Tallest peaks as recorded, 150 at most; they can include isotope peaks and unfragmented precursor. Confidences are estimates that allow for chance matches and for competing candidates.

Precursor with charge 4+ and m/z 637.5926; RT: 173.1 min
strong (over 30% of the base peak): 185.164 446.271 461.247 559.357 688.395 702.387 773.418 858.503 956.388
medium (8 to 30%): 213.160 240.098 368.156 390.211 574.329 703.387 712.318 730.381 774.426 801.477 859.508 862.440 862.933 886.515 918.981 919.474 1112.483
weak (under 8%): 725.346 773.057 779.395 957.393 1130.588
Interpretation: VLEQQLLAAKDAHDELAGALAQSR, fairly high, 90%
Modified residues: none | Theoretical neutral mass: 2546.3453 Da | Error: -1.6 ppm | Matched intensity: 48% | Bonds covered: 10 of 23 | Protein match: Chromosome partitioning protein ParA (PP_0693, Q88Q05) | Position in protein: 346-369 | Protein's organism: Pseudomonas putida | Measured neutral mass: 2546.341 Da
Peak identities: 390.211 (y3 +QSR); 461.247 (y4 +A); 574.329 (y5 +L); 702.387 (y7 +GA); 773.418 (y8 +A); 886.515 (y9 +L); 1130.588 (y11 +DE); 862.440 (y17 2+); 918.981 (y18 2+ +L); 213.160 (b2 +VL); 185.164 (a2); 703.387 (y7 isotope); 774.426 (y8 isotope)
Likely interfering peptide: GHESSTLEDVGLEIGLTR, 3+, precursor 638.32. Ions: 446.271 (y4); 559.357 (y5); 688.395 (y6); 858.503 (y8); 1112.483 (b11)

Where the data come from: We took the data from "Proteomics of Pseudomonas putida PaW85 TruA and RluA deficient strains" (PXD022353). organism=Pseudomonas putida KT2440. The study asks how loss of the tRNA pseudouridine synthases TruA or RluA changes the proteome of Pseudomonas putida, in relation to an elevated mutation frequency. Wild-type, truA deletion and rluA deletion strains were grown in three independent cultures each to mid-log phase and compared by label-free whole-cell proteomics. Conditions of this sample: strain: PaW85 (KT2440 isogenic); material: whole cells; genotype: wild type; medium: M9 glucose + casamino acids; time: mid-log phase. Protein digestion was performed with trypsin. The mass spectrometer was LTQ Orbitrap XL.